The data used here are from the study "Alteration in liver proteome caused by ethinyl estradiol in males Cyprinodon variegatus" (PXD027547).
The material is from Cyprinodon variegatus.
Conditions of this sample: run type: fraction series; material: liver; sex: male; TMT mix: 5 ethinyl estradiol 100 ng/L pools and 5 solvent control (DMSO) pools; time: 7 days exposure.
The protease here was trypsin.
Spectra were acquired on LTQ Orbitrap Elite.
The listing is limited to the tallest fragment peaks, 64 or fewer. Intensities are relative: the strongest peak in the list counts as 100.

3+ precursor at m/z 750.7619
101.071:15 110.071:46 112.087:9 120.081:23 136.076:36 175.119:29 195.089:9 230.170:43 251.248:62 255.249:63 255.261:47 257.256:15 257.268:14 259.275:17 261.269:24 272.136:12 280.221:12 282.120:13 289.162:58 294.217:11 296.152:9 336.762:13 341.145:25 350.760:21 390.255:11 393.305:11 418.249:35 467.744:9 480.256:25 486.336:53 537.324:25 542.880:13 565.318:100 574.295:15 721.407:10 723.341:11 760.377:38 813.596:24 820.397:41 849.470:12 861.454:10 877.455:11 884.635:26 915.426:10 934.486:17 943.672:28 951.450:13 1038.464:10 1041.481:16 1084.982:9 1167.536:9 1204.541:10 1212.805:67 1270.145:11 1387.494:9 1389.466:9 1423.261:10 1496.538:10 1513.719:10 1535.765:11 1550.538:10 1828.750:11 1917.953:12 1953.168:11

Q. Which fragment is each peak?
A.
101.071 immonium Q
112.087 immonium R-NH3
136.076 immonium Y
175.119 y1
230.170 intact tag
294.217 b1(2+)
341.145 PQD internal
350.760 b2(2+)
480.256 y4
486.336 b5(2+)
542.880 b6(2+)
723.341 y6
813.596 b3
820.397 y7
884.635 b4
1038.464 y9
1212.805 b7

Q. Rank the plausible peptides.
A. (tmt)-K(tmt)ILASLQSMPQDAAYR
Confidence: 0.99
Next best: n/a

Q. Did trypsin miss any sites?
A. 1, after K1.

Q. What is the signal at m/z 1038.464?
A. The peak at m/z 1038.464 belongs to y9, i.e. the last 9 residues (SMPQDAAYR), charge 1+.

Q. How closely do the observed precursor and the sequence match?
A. The computed m/z is 750.7609; the error is therefore +1.4 ppm.

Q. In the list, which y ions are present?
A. y1, y4, y6, y7 and y9.